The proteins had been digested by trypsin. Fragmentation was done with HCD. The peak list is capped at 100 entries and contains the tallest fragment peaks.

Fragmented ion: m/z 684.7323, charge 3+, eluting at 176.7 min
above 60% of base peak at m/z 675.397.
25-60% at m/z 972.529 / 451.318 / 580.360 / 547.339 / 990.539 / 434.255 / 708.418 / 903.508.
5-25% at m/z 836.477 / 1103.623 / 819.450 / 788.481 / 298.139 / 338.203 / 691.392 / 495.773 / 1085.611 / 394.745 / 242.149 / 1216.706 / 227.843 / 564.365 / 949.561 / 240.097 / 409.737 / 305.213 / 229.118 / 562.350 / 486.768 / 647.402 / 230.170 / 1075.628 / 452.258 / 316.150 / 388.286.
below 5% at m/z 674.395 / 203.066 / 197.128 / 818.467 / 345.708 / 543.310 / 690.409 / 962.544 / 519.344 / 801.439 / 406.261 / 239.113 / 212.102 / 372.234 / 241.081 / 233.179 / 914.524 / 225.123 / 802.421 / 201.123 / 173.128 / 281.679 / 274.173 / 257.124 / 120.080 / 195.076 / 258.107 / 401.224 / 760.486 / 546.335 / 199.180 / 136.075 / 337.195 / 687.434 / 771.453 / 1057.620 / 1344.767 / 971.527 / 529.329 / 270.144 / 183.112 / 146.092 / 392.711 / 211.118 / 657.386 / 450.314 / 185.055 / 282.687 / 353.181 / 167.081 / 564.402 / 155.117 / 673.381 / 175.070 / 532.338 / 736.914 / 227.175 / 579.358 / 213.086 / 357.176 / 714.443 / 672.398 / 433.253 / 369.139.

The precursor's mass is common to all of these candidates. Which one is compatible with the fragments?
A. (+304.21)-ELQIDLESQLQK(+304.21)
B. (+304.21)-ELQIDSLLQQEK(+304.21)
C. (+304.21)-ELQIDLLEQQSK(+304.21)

Answer: B, (+304.21)-ELQIDSLLQQEK(+304.21).

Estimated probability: 99%
Ions assigned: 451.318 = y1; 580.360 = y2; 708.418 = y3; 836.477 = y4; 949.561 = y5; 434.255 = b1; 547.339 = b2; 675.397 = b3; 788.481 = b4; 903.508 = b5; 990.539 = b6; 1103.623 = b7; 1216.706 = b8; 1344.767 = b9; 562.350 = y2-H2O; 281.679 = y2-H2O 2+; 690.409 = y3-H2O; 691.392 = y3-NH3; 345.708 = y3-H2O 2+; 818.467 = y4-H2O; 819.450 = y4-NH3; 409.737 = y4-H2O 2+; 529.329 = b2-H2O; 657.386 = b3-H2O; 771.453 = b4-NH3; 972.529 = b6-H2O; 1085.611 = b7-H2O; 406.261 = a1; 519.344 = a2; 647.402 = a3; 760.486 = a4; 962.544 = a6; 1075.628 = a7; 173.128 = int(SL-CO); 175.070 = int(DS-CO); 183.112 = int(SL-H2O); 185.055 = int(DS-H2O); 199.180 = int(LL-CO); 201.123 = int(SL); 203.066 = int(DS); 227.175 = int(LL); 229.118 = int(ID); 240.097 = int(QE-H2O); 242.149 = int(LQ); 257.124 = int(QQ); 258.107 = int(QE); 298.139 = int(IDS-H2O); 316.150 = int(IDS); 357.176 = int(QID); 305.213 = intact tag